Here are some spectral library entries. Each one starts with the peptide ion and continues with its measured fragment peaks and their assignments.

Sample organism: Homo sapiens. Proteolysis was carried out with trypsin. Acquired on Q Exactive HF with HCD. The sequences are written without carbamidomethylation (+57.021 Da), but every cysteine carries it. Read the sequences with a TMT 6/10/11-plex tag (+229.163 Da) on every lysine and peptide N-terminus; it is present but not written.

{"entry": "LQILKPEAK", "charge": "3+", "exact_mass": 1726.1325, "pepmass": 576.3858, "mz_array": [110.072,115.087,120.081,136.076,173.150,175.119,186.153,208.359,226.118,230.170,230.176,315.259,343.254,366.177,376.276,383.204,384.297,400.230,447.313,462.327,471.313,477.323,490.323,584.396,625.392,653.386,662.362,673.408,697.480,724.459,752.454,785.511,787.014,809.429,900.620,922.515,993.553,994.552,996.562,997.559], "intensity_array": [0.13,0.06,0.07,0.11,0.09,0.29,0.08,0.08,0.16,1.00,0.11,0.15,0.26,0.07,0.27,0.24,0.05,0.14,0.11,0.05,0.24,0.06,0.23,0.09,0.09,0.41,0.08,0.41,0.08,0.05,0.21,0.07,0.16,0.13,0.08,0.06,0.10,0.12,0.07,0.30], "label": ["","","","","","","","","","intact tag","","a1","b1","","y1","","","","y2","","b2","","","b3","","","","y4","b4","","","","","","","","","","",""]}
P(correct): 99%

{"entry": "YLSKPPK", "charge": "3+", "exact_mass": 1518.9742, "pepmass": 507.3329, "mz_array": [110.072,120.081,136.076,156.077,173.150,175.119,176.160,186.153,188.160,208.548,229.167,230.170,230.177,248.181,365.239,376.276,377.238,386.260,393.234,412.256,415.266,416.262,461.810,464.271,473.329,475.808,564.382,570.382,593.350,610.377,645.913,681.432,681.932,683.436,792.482,793.482,795.491,796.490,1209.751,1211.742], "intensity_array": [0.36,0.08,0.07,0.04,0.06,0.06,0.05,0.06,0.08,0.05,0.05,1.00,0.17,0.09,0.09,0.35,0.04,0.04,0.17,0.06,0.06,0.05,0.07,0.05,0.26,0.08,0.05,0.41,0.09,0.09,0.05,0.07,0.16,0.13,0.04,0.08,0.05,0.06,0.04,0.04], "label": ["","","immonium Y","","","","","","","","","intact tag","","","a1","y1","","","b1","","","","","","y2","b4++","y6++","y3","b3","","","","","","","","","","",""]}
P(correct): 99%

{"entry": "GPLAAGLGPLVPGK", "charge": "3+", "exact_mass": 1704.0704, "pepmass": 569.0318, "mz_array": [110.072,120.081,136.076,155.082,159.092,173.150,175.119,183.149,211.144,230.170,230.177,240.171,248.181,248.187,265.679,268.166,287.191,320.205,343.253,348.716,376.276,384.297,424.763,433.297,433.793,443.288,456.338,463.308,469.334,497.329,530.350,540.371,611.407,629.419,639.403,696.424,733.383,781.513,809.508,866.530], "intensity_array": [0.29,0.20,0.09,0.17,0.05,0.06,0.04,0.30,0.16,0.48,0.18,0.06,0.10,0.08,0.12,0.08,0.06,0.07,0.06,0.07,0.34,0.10,0.05,0.29,0.04,0.04,0.05,0.04,0.06,0.13,1.00,0.07,0.04,0.05,0.20,0.75,0.04,0.12,0.20,0.62], "label": ["","","","internal GP","","","","internal PL-CO","internal PL","intact tag","","","","","y3++","internal LGP","b1","","","","y1","","","y2","","","","","a3","b3","y3","","y4-H2O","y4","b5","b6","","a7","b7","b8"]}
P(correct): 99%

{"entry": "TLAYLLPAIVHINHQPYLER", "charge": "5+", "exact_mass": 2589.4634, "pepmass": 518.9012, "mz_array": [110.072,119.049,136.076,141.102,167.055,169.097,175.119,199.180,223.155,230.170,233.128,237.135,249.160,251.150,252.109,261.123,282.181,299.062,331.217,344.976,350.219,365.193,416.307,417.245,444.302,487.344,515.339,580.309,650.407,653.836,668.490,677.362,678.402,788.392,791.486,805.420,942.479,1056.522,1169.606,1306.666], "intensity_array": [0.49,0.07,0.85,0.27,0.07,0.50,0.24,0.07,0.11,0.14,0.10,0.15,0.11,0.08,0.09,0.09,0.20,0.29,0.29,0.07,0.14,0.08,0.09,0.08,0.52,0.13,1.00,0.10,0.16,0.09,0.07,0.80,0.80,0.08,0.27,0.10,0.10,0.23,0.12,0.07], "label": ["immonium H","","immonium Y","internal PA-CO","","internal PA","y1","","internal HI-CO","intact tag","internal PY-CO","internal VH","","internal HI","internal NH","internal PY","internal LPA","","b1","","internal IVH","internal HIN","a2","y3","b2","a3","b3","y4","a4","y10++","","y5","b4","y6-NH3","b5","y6","y7","y8","y9","y10"]}
P(correct): 99%